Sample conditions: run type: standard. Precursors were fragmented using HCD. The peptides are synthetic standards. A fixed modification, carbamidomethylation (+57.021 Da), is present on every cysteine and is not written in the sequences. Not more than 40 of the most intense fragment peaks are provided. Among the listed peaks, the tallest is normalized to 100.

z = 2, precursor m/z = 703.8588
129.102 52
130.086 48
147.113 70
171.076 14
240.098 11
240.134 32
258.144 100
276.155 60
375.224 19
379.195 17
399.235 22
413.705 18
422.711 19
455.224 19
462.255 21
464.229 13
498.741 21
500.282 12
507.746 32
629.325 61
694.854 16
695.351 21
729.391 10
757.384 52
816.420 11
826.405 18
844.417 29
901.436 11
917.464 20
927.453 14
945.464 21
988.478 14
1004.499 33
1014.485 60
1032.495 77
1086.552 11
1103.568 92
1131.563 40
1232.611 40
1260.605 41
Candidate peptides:
1. RIETEQSTSVEK [99%]
Modified residues: none
Formula: C57H99N17O24
Theoretical neutral mass: 1405.7049 Da
Share of listed intensity explained: 90%
Order not fixed by the main ion series: R1-E3
Peak annotations:
y2-H2O: 258.144
a10: 1103.568
b9: 1032.495
y1: 147.113
b5: 629.325
b9-H2O: 1014.485
y2: 276.155
y1-H2O: 129.102
b6: 757.384
y1-NH3: 130.086
b11: 1260.605
b10: 1131.563
y11-H2O: 1232.611
a9: 1004.499
b9-H2O++: 507.746
b7: 844.417
b3: 399.235
precursor-NH3++: 695.351
y4: 462.255
b8: 945.464
a8: 917.464
b7++: 422.711
y3: 375.224
b7-H2O++: 413.705
b7-H2O: 826.405
b6++: 379.195
precursor-H2O++: 694.854
b8-H2O: 927.453
b8-H2O++: 464.229
b4: 500.282
a7: 816.420
a6: 729.391